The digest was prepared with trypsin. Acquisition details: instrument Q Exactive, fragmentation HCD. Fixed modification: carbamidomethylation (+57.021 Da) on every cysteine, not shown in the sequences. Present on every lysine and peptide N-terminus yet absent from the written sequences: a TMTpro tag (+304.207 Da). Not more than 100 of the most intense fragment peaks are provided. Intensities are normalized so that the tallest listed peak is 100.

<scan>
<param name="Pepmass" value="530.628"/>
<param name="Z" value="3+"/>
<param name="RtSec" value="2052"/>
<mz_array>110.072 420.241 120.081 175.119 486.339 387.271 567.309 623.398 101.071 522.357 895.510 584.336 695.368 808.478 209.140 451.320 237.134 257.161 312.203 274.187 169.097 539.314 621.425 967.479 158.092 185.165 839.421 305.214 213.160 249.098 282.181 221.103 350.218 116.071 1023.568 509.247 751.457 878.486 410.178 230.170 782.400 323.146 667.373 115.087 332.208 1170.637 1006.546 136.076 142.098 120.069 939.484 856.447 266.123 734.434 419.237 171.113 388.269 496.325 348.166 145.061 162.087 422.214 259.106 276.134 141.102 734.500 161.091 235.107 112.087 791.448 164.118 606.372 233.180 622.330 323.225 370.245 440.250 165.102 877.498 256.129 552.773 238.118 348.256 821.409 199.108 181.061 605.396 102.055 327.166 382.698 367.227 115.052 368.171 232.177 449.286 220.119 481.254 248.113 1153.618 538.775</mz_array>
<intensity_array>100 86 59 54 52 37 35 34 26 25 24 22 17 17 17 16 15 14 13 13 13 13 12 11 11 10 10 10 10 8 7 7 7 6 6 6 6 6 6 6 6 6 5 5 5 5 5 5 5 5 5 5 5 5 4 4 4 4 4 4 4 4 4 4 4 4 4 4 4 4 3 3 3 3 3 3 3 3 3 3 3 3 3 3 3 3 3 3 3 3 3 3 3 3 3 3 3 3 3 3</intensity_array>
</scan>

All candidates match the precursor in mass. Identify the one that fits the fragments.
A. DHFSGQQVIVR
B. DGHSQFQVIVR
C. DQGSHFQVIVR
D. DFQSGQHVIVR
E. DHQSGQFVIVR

The peptide is DFQSGQHVIVR (D). Matches (b and y ions) = 7 for A, 7 for B, 7 for C, 18 for D and 7 for E.

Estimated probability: 99%
Fragment matches: 110.072 is imm. H, 420.241 is b1, 120.081 is imm. F, 175.119 is y1, 486.339 is y4, 387.271 is y3, 567.309 is b2, 623.398 is y5, 101.071 is imm. Q, 895.510 is y8, 695.368 is b3, 808.478 is y7, 209.140 is int. HV-CO, 237.134 is int. HV, 257.161 is y2-NH3, 312.203 is y5++, 274.187 is y2, 539.314 is a2, 967.479 is b6, 158.092 is y1-NH3, 185.165 is int. VI-CO, 839.421 is b5, 305.214 is whole tag, 213.160 is int. VI, 350.218 is int. HVI, 1023.568 is y9, 751.457 is y6, 878.486 is y8-NH3, 410.178 is int. SGQH, 782.400 is b4, 323.146 is int. GQH, 667.373 is a3, 1170.637 is y10, 1006.546 is y9-NH3, 939.484 is a6, 266.123 is int. QH, 734.434 is y6-NH3, 145.061 is int. SG, 422.214 is int. GQHV, 276.134 is int. FQ, 112.087 is imm. R-NH3, 791.448 is y7-NH3, 606.372 is y5-NH3, 370.245 is y3-NH3, 877.498 is y8-H2O, 552.773 is b7++, 821.409 is b5-H2O, 449.286 is int. HVIV, 1153.618 is y10-NH3